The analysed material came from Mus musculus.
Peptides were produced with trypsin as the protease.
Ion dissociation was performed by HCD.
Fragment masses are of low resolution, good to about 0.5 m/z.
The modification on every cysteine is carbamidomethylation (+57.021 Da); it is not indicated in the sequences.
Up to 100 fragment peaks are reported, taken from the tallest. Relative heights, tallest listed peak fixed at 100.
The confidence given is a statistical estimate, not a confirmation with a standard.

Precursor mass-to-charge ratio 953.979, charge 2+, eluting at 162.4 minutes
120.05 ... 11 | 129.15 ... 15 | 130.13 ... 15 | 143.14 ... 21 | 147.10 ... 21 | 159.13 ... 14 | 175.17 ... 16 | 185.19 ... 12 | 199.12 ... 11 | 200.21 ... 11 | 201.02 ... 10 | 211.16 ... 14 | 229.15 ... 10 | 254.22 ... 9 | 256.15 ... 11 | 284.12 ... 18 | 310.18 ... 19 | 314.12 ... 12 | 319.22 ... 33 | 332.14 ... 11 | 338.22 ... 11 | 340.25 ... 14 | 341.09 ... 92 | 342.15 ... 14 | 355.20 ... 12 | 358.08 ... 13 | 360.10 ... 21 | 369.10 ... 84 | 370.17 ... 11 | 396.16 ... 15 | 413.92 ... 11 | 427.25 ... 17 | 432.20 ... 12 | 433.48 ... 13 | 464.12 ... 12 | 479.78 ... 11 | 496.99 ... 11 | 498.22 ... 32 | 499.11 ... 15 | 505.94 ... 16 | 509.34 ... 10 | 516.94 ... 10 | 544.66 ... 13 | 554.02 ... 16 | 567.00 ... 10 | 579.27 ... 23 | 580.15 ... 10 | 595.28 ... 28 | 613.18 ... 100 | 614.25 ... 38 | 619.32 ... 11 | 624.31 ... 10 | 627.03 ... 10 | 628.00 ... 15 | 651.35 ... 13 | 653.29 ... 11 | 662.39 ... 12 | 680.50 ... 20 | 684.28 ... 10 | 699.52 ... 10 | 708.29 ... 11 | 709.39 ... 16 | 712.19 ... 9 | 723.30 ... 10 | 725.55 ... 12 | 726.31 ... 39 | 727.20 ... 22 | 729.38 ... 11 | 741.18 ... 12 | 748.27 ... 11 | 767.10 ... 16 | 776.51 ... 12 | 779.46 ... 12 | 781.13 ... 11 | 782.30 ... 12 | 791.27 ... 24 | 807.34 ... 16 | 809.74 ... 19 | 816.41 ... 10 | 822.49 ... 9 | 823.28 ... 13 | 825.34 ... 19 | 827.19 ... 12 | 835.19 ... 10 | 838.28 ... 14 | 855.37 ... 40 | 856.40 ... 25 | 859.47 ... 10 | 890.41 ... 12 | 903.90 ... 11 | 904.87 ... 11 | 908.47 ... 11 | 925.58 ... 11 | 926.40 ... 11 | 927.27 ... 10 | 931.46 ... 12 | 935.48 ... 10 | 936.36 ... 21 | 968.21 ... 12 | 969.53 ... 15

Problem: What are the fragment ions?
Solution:
y1: 147.10
y3: 319.22
y4: 432.20
y5: 579.27
y7: 855.37
b2: 199.12
b3: 256.15
b4: 369.10
b5: 498.22
b6: 613.18
b8: 825.34
b8-H2O: 807.34
a4: 341.09
b7-H2O or y6-H2O: 708.29
y6 or b7: 726.31
imm. F: 120.05
b4 M+1: 370.17
y5 M+1: 580.15
b6 M+1: 614.25
y7 M+1: 856.40

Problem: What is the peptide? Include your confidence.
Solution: [-17.0265]-QSGIEDLVNIEM[+15.9949]FLTAK [firm, 99%]

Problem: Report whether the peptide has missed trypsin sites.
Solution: Zero missed sites.

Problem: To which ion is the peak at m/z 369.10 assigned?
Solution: m/z 369.10 is b4: the first 4 residues (QSGI), charge 1+.